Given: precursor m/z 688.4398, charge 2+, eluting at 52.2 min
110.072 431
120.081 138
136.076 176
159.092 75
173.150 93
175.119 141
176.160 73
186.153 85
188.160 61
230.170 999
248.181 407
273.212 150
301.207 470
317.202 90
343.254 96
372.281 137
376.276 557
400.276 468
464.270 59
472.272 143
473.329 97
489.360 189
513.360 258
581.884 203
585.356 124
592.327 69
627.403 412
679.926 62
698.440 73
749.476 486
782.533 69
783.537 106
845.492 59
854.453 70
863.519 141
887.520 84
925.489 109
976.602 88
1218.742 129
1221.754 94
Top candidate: (+229.16)-AVLNPYIK(+229.16)
Certainty: firm
Mods: a TMT 6/10/11-plex tag on the N-terminus and a TMT 6/10/11-plex tag on K8; Chemical formula: C60[13C]8H112N12[15N]2O15; Precursor mass error: +0.7 ppm; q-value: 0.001; From protein: ATP synthase peripheral stalk subunit OSCP, mitochondrial (Atp5po, Q9DB20); Location: 77-84; Specificity: one end was not made by the enzyme; Order not shown by the fragments: P5-Y6
Annotated peaks: 376.28 is y1, 489.36 is y2, 749.48 is y4, 863.52 is y5, 976.60 is y6, 301.21 is b1, 400.28 is b2, 513.36 is b3, 627.40 is b4, 887.52 is b6, 273.21 is a1, 372.28 is a2, 679.93 is precursor-NH3²⁺, 136.08 is immonium Y, 230.17 is intact tag

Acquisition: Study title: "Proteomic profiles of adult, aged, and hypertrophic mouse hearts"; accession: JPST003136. Sample species: Mus musculus. Sample details: strain: C57BL/6J; material: heart left ventricle. Proteolysis was carried out with trypsin. Peptides were fragmented with HCD and the spectra were recorded on Q Exactive.